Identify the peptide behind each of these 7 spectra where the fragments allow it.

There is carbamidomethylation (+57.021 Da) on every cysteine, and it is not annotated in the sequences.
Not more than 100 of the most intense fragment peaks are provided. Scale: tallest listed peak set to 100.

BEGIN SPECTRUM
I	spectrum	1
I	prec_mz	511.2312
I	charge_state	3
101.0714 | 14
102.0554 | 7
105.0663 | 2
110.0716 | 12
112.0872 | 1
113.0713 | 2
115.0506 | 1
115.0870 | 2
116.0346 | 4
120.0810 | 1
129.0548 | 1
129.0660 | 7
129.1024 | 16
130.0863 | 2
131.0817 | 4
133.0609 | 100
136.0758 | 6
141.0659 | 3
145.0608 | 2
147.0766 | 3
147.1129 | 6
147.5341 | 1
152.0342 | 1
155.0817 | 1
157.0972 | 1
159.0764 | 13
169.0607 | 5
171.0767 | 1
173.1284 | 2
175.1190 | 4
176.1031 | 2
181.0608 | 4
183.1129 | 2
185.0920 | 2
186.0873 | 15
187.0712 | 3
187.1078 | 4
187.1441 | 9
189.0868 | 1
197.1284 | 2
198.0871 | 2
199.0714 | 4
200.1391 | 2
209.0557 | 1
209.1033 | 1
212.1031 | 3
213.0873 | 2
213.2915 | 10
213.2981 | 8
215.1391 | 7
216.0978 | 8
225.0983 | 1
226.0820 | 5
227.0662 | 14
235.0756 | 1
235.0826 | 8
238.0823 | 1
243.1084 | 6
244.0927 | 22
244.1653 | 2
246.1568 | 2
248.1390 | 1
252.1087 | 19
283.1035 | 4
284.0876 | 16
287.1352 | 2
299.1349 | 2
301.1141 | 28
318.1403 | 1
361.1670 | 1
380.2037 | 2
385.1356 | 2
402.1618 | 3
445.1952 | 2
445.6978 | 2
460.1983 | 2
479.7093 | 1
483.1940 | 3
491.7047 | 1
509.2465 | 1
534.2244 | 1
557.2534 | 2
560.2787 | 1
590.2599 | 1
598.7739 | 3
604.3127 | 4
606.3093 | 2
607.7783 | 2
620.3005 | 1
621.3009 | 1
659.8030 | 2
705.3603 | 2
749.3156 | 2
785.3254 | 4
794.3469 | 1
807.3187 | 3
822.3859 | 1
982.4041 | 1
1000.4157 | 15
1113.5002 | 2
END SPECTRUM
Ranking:
- NHKEEM(ox)SQLTGQN	firm
Modified residues: oxidation on M6
Formula: C60H98N20O25S
Bonds covered: 8 of 12
Assignments: {"Imm-Q": 101.0714, "Imm-E": 102.0554, "Imm-H": 110.0716, "y1-H2O": 115.0506, "y1-NH3": 116.0346, "int. TG-CO": 131.0817, "y1": 133.0609, "int. TG-H2O": 141.0659, "int. TG": 159.0764, "int. GQ": 186.0873, "int. LT-CO": 187.1441, "int. LT-H2O": 197.1284, "int. SQ-H2O": 198.0871, "int. LT": 215.1391, "int. SQ": 216.0978, "int. M(ox)S": 235.0756, "b2-NH3": 235.0826, "y2-H2O": 243.1084, "y2-NH3": 244.0927, "b2": 252.1087, "int. TGQ": 287.1352, "y3-NH3": 301.1141, "y3": 318.1403, "b3": 380.2037, "y4-NH3": 402.1618, "b8-H2O++": 491.7047, "b4": 509.2465, "int. KEEM(ox)": 534.2244, "b9++": 557.2534, "b10-H2O++": 598.7739, "b10++": 607.7783, "b6": 785.3254, "b8-H2O": 982.4041, "b8": 1000.4157, "b9": 1113.5002}

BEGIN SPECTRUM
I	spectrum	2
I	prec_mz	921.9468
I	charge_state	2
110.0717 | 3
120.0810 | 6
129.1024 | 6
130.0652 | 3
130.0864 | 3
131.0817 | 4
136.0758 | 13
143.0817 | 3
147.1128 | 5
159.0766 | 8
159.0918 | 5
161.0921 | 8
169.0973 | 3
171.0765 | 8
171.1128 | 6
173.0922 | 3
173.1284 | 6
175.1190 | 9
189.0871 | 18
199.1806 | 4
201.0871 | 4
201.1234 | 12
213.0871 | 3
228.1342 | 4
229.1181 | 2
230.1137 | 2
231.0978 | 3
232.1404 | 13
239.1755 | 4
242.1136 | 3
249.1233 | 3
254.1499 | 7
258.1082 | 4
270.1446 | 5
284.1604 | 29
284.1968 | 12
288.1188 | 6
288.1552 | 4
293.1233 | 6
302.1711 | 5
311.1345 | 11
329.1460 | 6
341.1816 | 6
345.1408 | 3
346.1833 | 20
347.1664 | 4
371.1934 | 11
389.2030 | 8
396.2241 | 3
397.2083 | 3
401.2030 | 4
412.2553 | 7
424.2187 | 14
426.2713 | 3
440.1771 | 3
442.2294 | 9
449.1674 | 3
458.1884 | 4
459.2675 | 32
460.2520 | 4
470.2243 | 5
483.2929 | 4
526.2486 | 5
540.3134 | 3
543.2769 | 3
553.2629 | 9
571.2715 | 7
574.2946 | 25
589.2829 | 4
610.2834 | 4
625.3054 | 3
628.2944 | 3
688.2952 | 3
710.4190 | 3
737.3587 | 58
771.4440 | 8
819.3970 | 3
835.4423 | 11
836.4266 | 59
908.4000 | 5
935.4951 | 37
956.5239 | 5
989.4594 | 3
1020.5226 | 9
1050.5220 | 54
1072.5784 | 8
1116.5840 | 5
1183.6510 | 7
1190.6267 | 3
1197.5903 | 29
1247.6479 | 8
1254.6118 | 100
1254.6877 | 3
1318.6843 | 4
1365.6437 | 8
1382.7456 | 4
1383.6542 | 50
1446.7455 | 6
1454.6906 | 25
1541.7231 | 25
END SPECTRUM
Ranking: unassigned

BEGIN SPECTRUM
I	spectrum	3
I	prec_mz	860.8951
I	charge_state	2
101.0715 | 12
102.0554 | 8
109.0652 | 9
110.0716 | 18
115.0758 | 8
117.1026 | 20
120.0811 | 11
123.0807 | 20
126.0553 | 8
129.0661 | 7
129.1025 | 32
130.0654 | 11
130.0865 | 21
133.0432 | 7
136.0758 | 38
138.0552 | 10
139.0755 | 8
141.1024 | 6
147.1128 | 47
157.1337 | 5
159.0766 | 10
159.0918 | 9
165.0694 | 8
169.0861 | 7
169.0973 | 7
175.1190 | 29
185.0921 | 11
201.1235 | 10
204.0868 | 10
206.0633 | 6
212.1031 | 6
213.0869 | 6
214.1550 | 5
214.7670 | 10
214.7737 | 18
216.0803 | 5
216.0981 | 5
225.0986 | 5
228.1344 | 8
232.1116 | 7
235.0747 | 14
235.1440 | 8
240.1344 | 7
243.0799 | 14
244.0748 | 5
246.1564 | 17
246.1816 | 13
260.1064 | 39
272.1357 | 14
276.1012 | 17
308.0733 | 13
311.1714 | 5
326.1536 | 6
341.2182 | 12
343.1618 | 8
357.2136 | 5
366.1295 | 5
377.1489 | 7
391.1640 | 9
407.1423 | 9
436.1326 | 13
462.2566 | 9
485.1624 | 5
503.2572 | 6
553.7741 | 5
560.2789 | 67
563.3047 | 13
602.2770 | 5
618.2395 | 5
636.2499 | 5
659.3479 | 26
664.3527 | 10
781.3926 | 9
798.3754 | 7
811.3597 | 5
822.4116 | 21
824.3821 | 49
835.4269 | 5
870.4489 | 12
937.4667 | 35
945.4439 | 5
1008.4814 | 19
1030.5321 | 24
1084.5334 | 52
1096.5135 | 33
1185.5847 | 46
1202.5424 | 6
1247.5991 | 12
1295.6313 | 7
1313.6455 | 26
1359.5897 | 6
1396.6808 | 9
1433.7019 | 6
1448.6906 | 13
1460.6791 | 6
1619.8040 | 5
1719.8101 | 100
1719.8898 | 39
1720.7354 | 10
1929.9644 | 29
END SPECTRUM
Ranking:
- VCM(ox)QTFICTTSEVK via the M+1 peak	firm
Modified residues: oxidation on M3
Formula: C71H118N18O25S3
Bonds covered: 11 of 13
Assignments: {"Imm-Q": 101.0715, "Imm-E": 102.0554, "Imm-F": 120.0811, "y1-H2O": 129.1025, "y1-NH3": 130.0865, "Imm-C(cam)": 133.0432, "y1": 147.1128, "a2": 232.1116, "y2": 246.1816, "b2": 260.1064, "y3-H2O": 357.2136, "int. M(ox)QT": 377.1489, "b3": 407.1423, "int. CM(ox)Q": 436.1326, "y4": 462.2566, "y5": 563.3047, "b5-H2O": 618.2395, "b5": 636.2499, "y6": 664.3527, "y7": 824.3821, "y8": 937.4667, "y9": 1084.5334, "y10": 1185.5847, "y11-H2O": 1295.6313, "y11": 1313.6455, "y12-CH4SO": 1396.6808, "y12": 1460.6791}

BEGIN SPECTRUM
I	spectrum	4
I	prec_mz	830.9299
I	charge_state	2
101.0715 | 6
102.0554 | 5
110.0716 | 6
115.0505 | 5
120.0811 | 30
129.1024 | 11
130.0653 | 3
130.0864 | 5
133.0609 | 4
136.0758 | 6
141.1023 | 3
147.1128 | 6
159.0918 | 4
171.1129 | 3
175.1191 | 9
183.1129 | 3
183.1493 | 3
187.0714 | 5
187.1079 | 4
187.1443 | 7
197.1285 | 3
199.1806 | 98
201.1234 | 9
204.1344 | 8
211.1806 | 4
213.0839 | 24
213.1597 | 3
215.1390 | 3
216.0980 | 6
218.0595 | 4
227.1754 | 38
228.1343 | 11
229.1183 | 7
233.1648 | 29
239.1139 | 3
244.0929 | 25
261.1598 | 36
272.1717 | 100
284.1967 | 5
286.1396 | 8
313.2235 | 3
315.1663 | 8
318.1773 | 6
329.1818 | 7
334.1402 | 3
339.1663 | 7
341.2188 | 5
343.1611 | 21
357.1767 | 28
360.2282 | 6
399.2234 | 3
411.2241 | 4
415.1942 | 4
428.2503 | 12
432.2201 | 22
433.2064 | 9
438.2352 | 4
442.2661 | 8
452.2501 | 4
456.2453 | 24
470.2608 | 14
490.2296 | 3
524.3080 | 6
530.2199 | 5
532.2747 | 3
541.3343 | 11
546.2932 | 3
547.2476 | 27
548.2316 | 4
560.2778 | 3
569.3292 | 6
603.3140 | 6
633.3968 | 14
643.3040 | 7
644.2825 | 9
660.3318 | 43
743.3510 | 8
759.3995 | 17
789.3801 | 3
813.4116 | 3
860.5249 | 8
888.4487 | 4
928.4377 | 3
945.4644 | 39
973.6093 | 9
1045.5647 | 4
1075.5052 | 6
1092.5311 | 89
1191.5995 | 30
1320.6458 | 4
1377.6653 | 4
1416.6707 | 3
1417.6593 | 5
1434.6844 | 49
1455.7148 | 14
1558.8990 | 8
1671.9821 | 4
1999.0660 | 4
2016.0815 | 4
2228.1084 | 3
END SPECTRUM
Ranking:
- ILGGEVFDAVLDNNGK	fair
Assignments: {"Imm-E": 102.0554, "int. GG": 115.0505, "Imm-F": 120.0811, "y1-H2O": 129.1024, "y1-NH3": 130.0864, "y1": 147.1128, "int. LG": 171.1129, "int. GE": 187.0714, "y2-NH3": 187.1079, "a2": 199.1806, "int. EV-CO": 201.1234, "y2": 204.1344, "int. VL": 213.1597, "b2": 227.1754, "int. LGG": 228.1343, "int. EV": 229.1183, "int. GGE": 244.0929, "b3": 284.1967, "int. GEV": 286.1396, "a4": 313.2235, "y3": 318.1773, "int. FDA": 334.1402, "b4": 341.2188, "int. LDN": 343.1611, "int. LGGE": 357.1767, "int. DAVL": 399.2234, "y4-NH3": 415.1942, "y4": 432.2201, "int. GEVF": 433.2064, "a5": 442.2661, "b5-H2O": 452.2501, "b5": 470.2608, "y5-NH3": 530.2199, "a6": 541.3343, "y5": 547.2476, "b6": 569.3292, "y6-NH3": 643.3040, "y6": 660.3318, "y7": 759.3995, "b8-H2O": 813.4116, "y9-NH3": 928.4377, "y9": 945.4644, "y10-NH3": 1075.5052, "y10": 1092.5311, "y11": 1191.5995, "y12": 1320.6458, "y13": 1377.6653, "y14-H2O": 1416.6707, "y14-NH3": 1417.6593, "y14": 1434.6844}

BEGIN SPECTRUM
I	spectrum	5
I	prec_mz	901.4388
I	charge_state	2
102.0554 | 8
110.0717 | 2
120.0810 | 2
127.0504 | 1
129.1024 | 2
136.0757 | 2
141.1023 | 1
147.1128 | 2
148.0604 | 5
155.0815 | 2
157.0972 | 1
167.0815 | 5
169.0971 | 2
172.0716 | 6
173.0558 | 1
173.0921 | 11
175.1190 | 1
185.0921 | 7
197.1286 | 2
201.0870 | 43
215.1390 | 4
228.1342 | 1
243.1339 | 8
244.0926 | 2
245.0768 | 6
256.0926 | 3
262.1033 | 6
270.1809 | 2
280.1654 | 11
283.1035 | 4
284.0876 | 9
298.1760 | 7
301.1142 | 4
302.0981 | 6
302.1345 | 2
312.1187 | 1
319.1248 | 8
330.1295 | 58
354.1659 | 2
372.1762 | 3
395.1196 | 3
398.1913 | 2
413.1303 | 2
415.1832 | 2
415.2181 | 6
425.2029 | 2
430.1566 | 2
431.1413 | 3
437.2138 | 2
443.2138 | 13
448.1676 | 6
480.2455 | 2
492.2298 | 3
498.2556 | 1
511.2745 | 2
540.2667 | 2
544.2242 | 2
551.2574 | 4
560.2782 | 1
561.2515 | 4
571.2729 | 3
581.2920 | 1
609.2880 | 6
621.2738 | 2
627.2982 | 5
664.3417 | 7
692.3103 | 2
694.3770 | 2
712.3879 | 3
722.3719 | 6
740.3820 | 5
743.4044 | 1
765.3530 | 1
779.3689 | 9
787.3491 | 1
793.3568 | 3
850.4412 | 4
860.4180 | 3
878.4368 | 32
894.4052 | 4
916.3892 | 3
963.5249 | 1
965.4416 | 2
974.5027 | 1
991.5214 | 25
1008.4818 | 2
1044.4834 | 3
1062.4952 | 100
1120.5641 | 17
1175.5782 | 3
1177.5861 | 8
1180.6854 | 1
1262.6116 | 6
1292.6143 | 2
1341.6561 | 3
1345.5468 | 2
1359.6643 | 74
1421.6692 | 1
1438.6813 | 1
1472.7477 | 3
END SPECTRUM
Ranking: none found

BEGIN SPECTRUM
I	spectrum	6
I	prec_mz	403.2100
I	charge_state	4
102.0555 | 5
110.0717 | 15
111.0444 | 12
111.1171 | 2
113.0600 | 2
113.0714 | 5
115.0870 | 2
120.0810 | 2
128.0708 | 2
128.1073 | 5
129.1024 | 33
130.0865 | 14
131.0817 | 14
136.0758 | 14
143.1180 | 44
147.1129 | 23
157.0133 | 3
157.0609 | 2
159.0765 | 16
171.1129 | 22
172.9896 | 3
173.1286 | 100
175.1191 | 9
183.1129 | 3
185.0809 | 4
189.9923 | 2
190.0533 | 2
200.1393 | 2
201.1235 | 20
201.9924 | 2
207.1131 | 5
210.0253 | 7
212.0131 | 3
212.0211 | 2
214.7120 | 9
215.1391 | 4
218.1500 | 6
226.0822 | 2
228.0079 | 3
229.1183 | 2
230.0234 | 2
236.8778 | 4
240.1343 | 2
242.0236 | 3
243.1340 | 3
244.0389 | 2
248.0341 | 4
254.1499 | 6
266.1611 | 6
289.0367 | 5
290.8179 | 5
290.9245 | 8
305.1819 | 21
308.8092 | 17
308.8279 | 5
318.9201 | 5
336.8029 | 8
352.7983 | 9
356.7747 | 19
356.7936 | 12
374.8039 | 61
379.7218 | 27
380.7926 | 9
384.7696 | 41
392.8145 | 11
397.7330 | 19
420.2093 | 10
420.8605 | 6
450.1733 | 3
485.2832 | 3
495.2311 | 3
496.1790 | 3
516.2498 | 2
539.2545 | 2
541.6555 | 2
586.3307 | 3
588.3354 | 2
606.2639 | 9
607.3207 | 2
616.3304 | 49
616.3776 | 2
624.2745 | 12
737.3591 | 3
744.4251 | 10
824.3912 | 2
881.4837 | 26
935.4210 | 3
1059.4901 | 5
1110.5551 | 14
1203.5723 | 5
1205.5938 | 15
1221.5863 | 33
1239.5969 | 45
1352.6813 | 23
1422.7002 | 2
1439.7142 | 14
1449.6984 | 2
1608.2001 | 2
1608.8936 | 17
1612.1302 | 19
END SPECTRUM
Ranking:
- VASIEN(deam)NHKPVDSAK	tentative
- VASIENN(deam)HKPVDSAK	tentative
Too few site-determining ions to place the modification firmly.
Assignments (best match): {"Imm-E": 102.0555, "Imm-H": 110.0717, "y1-H2O": 129.1024, "y1-NH3": 130.0865, "a2": 143.1180, "y1": 147.1129, "b2": 171.1129, "y2-H2O": 200.1393, "y2-NH3": 201.1235, "y2": 218.1500, "b3-H2O": 240.1343, "y3": 305.1819, "y4": 420.2093, "int. N(deam)NHK": 495.2311, "int. EN(deam)NH": 496.1790, "y6": 616.3304, "y7": 744.4251, "y8": 881.4837, "y10": 1110.5551, "y11-H2O": 1221.5863, "y11": 1239.5969, "y12": 1352.6813, "y13": 1439.7142}

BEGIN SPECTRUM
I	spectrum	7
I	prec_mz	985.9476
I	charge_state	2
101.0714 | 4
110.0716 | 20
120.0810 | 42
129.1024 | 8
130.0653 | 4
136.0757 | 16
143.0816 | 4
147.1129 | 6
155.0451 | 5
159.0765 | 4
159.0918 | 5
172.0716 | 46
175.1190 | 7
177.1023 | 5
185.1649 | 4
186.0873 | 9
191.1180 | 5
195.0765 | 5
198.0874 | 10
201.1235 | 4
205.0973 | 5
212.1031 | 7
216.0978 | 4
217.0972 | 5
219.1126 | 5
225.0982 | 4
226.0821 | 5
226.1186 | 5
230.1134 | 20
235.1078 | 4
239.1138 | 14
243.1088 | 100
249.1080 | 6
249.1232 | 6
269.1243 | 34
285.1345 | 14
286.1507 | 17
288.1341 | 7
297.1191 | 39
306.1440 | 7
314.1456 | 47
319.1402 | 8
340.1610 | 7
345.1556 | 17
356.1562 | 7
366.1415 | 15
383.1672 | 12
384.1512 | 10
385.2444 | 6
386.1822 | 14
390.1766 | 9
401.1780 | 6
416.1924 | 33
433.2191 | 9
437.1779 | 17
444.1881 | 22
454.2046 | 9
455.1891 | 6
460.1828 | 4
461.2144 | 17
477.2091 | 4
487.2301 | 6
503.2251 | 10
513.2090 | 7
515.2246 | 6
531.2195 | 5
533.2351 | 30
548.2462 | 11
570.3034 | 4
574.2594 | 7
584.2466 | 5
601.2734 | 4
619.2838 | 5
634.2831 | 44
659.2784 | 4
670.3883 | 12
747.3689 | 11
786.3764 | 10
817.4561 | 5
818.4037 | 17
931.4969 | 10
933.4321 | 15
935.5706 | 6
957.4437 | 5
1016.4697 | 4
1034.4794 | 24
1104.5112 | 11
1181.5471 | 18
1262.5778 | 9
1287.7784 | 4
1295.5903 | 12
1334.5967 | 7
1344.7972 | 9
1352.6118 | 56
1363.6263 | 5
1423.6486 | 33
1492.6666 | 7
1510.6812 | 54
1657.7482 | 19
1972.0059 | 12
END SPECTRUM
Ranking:
- GNAAFSAGNFTDAITHFTE	firm
Modified residues: none
Formula: C87H123N23O30
Bonds covered: 16 of 18
Assignments: {"Imm-H": 110.0716, "Imm-F": 120.0810, "int. AA": 143.0816, "b2-NH3": 155.0451, "int. SA": 159.0765, "b2": 172.0716, "int. NA": 186.0873, "int. AF-CO": 191.1180, "int. SAG-H2O": 198.0874, "int. SAG": 216.0978, "int. FS-H2O": 217.0972, "int. AF": 219.1126, "b3-H2O": 225.0982, "b3-NH3": 226.0821, "int. FS": 235.1078, "int. TH": 239.1138, "b3": 243.1088, "y2": 249.1080, "int. FT": 249.1232, "int. HF": 285.1345, "a4": 286.1507, "int. AFS-H2O": 288.1341, "b4-NH3": 297.1191, "int. AFS": 306.1440, "b4": 314.1456, "int. GNF": 319.1402, "int. THF": 386.1822, "int. AGNF": 390.1766, "a5": 433.2191, "b5-NH3": 444.1881, "b5": 461.2144, "int. THFT": 487.2301, "y4-H2O": 515.2246, "b6-NH3": 531.2195, "y4": 533.2351, "b6": 548.2462, "b7-H2O": 601.2734, "b7": 619.2838, "y5": 634.2831, "b8-NH3": 659.2784, "y6": 747.3689, "y7": 818.4037, "y8": 933.4321, "y18++": 957.4437, "y9-H2O": 1016.4697, "y9": 1034.4794, "y10": 1181.5471, "y11": 1295.5903, "y12-H2O": 1334.5967, "y12": 1352.6118, "y13": 1423.6486, "y14-H2O": 1492.6666, "y14": 1510.6812, "y15": 1657.7482}

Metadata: The sample is from Nicotiana benthamiana. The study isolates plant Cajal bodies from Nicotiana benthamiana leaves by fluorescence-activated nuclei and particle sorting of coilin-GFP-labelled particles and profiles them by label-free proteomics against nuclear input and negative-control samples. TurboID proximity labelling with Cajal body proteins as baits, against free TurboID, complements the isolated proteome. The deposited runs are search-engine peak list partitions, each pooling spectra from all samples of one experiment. The digestion used trypsin. The software merged each recognised isotope cluster into one peak at charge 1.